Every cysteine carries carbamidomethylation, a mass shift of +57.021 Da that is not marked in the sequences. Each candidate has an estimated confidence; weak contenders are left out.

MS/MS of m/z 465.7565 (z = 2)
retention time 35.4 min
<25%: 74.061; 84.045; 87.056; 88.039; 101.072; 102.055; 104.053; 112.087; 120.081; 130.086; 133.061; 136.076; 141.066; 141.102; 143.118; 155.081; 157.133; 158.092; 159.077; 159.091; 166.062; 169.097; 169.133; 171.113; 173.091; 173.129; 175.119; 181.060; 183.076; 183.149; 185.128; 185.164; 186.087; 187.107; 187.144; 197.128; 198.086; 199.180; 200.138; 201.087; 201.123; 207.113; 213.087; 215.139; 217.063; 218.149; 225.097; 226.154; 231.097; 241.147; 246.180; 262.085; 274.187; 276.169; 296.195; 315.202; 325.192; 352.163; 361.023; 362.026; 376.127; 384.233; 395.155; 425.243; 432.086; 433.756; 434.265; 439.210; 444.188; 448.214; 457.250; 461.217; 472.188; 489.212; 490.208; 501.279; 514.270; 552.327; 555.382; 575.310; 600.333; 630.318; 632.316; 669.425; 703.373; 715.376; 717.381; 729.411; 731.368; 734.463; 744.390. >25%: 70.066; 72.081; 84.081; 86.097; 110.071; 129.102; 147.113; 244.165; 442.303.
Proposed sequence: M(+15.99)NNIPVVK (probable, 95%)
Mods: oxidation on M1; Intensity explained: 48%; Measured neutral mass: 929.498 Da
Labelled peaks: 147.113 -> y1; 246.180 -> y2; 442.303 -> y4; 555.382 -> y5; 669.425 -> y6; 262.085 -> b2; 376.127 -> b3; 489.212 -> b4; 129.102 -> y1-H2O; 130.086 -> y1-NH3; 198.086 -> b2-CH4SO; 472.188 -> b4-NH3; 461.217 -> a4; 433.756 -> precursor-CH4SO^2; 296.195 -> internal-PVV; 70.066 -> immonium P; 72.081 -> immonium V; 84.081 -> immonium K-NH3; 86.097 -> immonium L/I; 87.056 -> immonium N; 104.053 -> immonium M

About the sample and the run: The sample was digested using trypsin.